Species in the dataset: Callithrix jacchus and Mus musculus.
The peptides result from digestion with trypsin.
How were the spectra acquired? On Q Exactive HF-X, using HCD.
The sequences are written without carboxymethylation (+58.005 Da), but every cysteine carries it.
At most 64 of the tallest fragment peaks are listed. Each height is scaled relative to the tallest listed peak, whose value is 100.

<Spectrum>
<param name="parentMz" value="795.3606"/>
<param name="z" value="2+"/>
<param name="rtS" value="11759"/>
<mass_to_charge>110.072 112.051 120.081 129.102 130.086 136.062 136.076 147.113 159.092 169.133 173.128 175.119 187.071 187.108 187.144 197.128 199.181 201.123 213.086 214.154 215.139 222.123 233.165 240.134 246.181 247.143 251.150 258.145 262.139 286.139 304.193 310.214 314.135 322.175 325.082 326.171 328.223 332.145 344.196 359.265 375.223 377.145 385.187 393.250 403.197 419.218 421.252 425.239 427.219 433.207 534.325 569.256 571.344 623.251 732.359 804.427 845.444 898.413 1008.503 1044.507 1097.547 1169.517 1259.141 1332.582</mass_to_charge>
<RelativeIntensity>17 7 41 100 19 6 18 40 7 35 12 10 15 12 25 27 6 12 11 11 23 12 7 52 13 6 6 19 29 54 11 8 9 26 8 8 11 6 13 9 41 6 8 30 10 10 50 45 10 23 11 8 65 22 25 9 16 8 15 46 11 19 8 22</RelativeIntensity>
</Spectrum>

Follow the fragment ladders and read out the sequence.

The precursor sits at m/z 795.3606 with charge 2+, so the neutral mass is 1588.707 Da.

Here is the y series, read from the C-terminus and starting from water plus a proton (19.018):
y1 147.113: +128.095 = K
y2 246.181: +99.068 = V
y3 359.265: +113.084 = L/I
y5 571.344: +212.079 = a gap that could be D + P
y6 732.359: +161.015 = C(+58.01)
y7 845.444: +113.085 = L/I
y8 1008.503: +163.059 = Y
y9 1169.517: +161.014 = C(+58.01)
y10 1332.582: +163.065 = Y
Remainder from the last y ion to MH+: 257.13 = a gap that could be A + W, or E + K, or R + T

From these steps alone: (257.13 Da)YCYLC(212.079 Da)LVK. Read L as L or I.

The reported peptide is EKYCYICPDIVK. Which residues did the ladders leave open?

The gap of 257.13 is EK, calculated 257.138.
The gap of 212.079 is PD, calculated 212.080.
The peptide's calculated mass is 1588.715 Da.

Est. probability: 90%
Ions assigned: 147.113 = y1, 246.181 = y2, 359.265 = y3, 571.344 = y5, 732.359 = y6, 845.444 = y7, 1008.503 = y8, 1169.517 = y9, 1332.582 = y10, 258.145 = b2, 129.102 = y1-H2O, 130.086 = y1-NH3, 240.134 = b2-H2O, 403.197 = b3-H2O, 326.171 = internal PDI, 425.239 = internal PDIV, 136.076 = imm(Y)